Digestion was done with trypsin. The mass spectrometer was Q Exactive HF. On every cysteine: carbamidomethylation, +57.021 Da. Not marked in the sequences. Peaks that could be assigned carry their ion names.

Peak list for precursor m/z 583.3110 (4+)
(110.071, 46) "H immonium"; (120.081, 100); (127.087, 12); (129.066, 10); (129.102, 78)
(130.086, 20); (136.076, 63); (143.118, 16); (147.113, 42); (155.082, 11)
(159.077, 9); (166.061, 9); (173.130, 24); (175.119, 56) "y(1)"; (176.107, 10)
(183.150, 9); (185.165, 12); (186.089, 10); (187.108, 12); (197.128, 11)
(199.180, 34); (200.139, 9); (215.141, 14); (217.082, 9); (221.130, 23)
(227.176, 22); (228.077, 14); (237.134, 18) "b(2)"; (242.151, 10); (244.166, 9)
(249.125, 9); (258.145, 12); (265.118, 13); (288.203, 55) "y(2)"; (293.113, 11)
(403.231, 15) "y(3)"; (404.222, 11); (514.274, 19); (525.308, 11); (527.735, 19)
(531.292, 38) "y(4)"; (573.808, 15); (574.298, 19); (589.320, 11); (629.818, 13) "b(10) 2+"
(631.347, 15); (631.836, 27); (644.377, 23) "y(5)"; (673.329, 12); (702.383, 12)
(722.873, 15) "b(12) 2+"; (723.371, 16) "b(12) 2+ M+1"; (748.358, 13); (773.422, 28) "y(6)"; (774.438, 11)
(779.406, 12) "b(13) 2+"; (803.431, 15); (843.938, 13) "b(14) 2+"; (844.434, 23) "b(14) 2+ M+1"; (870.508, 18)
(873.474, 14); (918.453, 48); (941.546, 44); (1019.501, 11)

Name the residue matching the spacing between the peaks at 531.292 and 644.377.
They sit 113.085 apart, and that matches leucine or isoleucine (L/I) (residue mass 113.084).

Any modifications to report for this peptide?
Modifications to report: none.

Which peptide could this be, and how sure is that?
1. VHLRQDKEHDVSLEIQDLR: 99%

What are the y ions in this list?
y1, y2, y3, y4, y5 and y6.

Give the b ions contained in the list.
b2, b10, b12, b13 and b14.